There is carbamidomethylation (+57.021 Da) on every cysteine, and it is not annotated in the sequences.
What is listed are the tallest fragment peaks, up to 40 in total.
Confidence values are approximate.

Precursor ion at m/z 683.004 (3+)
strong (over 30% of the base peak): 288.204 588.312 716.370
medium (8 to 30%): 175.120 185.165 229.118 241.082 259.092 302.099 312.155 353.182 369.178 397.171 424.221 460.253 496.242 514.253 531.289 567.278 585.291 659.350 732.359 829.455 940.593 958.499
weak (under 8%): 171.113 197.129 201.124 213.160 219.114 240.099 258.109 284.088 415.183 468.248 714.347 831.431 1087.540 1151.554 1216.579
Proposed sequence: EGDLVAFVEEEIGAGAGDIR (prob. 99%)
Chemical formula: C88H139N23O33
Theoretical neutral mass: 2045.9906 Da
Cleavages seen: 16 of 19
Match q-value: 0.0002
Observed mass: 2045.990 Da
Order taken from the database: E1-D3, G17-D18
What each peak is: 171.113 [internal VA]; 175.120 [y1]; 185.165 [internal LV-28]; 201.124 [internal DL-28]; 213.160 [internal LV]; 219.114 [internal AF]; 229.118 [internal DL]; 241.082 [internal EE-18]; 259.092 [internal EE]; 284.088 [b3-18]; 288.204 [y2]; 302.099 [b3]; 397.171 [b4-18]; 415.183 [b4]; 460.253 [y4]; 496.242 [b5-18]; 514.253 [b5]; 531.289 [y5]; 567.278 [b6-18]; 585.291 [b6]; 588.312 [y6]; 659.350 [y7]; 714.347 [b7-18]; 716.370 [y8]; 732.359 [b7]; 829.455 [y9]; 831.431 [b8]; 958.499 [y10]; 1087.540 [y11]; 1216.579 [y12]

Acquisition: In terms of species, the sample is from Streptomyces rimosus subsp. rimosus. Sample conditions: material: cells. Protease used: trypsin. Recorded on Q Exactive HF. Fragment peaks have been charge-reduced to 1+ wherever their charge could be determined.